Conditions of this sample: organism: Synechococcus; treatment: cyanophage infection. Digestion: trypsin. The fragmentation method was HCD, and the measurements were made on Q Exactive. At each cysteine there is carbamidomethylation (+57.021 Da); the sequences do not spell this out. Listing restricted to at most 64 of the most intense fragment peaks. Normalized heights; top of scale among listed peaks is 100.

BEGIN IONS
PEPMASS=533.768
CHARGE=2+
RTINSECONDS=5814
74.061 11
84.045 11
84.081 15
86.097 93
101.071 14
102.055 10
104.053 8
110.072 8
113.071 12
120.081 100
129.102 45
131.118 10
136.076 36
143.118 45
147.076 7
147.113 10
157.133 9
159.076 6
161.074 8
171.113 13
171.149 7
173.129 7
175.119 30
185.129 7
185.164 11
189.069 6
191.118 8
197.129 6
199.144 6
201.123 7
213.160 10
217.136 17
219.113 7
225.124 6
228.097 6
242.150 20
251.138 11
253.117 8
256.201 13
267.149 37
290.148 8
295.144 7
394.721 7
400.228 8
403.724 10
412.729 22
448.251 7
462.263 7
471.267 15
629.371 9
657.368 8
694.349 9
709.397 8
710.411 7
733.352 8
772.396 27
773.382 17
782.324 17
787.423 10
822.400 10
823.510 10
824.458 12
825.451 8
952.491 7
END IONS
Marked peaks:
- y1 +R, 175.119
- y3 +PQ, 400.228
- y4 +A, 471.267
- y6 +SV, 657.368
- y7 +N[+0.9840], 772.396
- b2 +FF, 295.144
- a2, 267.149
- Q-NH3 immonium, 84.045
- Q immonium, 101.071
- F immonium, 120.081
Assignment: FFN[+0.9840]SVAPQR - 0.70
Neutral mass: 1065.521 Da